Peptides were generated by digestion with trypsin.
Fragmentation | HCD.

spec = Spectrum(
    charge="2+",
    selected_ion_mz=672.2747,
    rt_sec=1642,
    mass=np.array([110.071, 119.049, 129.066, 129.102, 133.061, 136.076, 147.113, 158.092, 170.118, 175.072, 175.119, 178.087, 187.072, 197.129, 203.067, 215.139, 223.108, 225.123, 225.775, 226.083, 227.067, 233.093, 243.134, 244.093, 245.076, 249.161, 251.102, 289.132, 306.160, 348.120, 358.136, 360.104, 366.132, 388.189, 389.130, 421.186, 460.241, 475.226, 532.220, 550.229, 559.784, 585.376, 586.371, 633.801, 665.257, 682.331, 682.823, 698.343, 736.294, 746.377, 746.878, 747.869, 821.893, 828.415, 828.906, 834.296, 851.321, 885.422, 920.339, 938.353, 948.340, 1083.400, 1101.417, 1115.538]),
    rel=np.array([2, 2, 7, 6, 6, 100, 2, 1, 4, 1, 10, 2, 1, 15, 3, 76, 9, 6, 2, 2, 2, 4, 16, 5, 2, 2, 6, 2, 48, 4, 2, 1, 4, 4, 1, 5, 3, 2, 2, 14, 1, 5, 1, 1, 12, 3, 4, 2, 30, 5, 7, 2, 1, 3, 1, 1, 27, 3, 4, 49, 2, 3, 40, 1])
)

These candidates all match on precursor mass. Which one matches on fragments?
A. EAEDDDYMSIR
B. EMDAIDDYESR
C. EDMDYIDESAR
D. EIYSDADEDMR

It is D, EIYSDADEDMR. Matches (b and y ions) = 1 for A, 1 for B, 3 for C and 10 for D.

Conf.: very strong
Fragment annotation: immonium Y = 136.076 | y1-17 = 158.092 | int. SD-28 = 175.072 | y1 = 175.119 | int. DA = 187.072 | int. SD = 203.067 | a2 = 215.139 | int. YS-28 = 223.108 | b2-18 = 225.123 | int. DE-18 = 227.067 | int. YS-18 = 233.093 | b2 = 243.134 | int. DE = 245.076 | int. YS = 251.102 | y2-17 = 289.132 | y2 = 306.160 | int. YSD-18 = 348.120 | int. DED = 360.104 | int. YSD = 366.132 | b3-18 = 388.189 | int. SDAD = 389.130 | y3 = 421.186 | y4-18 = 532.220 | y4 = 550.229 | y5 = 665.257 | y6 = 736.294 | y7-17 = 834.296 | y7 = 851.321 | y8-18 = 920.339 | y8 = 938.353 | y9-18 = 1083.400 | y9 = 1101.417